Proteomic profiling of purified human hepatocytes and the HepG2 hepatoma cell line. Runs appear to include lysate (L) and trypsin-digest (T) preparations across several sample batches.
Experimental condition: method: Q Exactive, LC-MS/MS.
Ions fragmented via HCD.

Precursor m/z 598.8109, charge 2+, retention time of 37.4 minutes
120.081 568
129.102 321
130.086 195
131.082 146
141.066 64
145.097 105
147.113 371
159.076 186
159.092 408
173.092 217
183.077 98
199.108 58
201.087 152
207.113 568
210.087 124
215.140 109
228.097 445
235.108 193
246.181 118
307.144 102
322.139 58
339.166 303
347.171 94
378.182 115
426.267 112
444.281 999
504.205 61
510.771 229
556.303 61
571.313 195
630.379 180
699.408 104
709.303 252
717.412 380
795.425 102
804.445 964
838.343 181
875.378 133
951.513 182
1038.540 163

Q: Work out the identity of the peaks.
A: 120.08 (imm(F)) | 129.10 (y(1)-H2O) | 130.09 (y(1)-NH3) | 131.08 (a(2)) | 141.07 (b(2)-H2O) | 147.11 (y(1)) | 159.08 (b(2)) | 199.11 (int. PT) | 207.11 (int. SF-CO) | 228.10 (b(3)-H2O) | 235.11 (int. SF) | 246.18 (y(2)) | 322.14 (int. SSF) | 426.27 (y(4)-H2O) | 444.28 (y(4)) | 510.77 (y(10)-H2O²⁺) | 630.38 (y(6)) | 699.41 (y(7)-H2O) | 717.41 (y(7)) | 804.45 (y(8)) | 951.51 (y(9)) | 1038.54 (y(10))

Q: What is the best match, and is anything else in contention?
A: ASSFSSSVPTVK - 0.99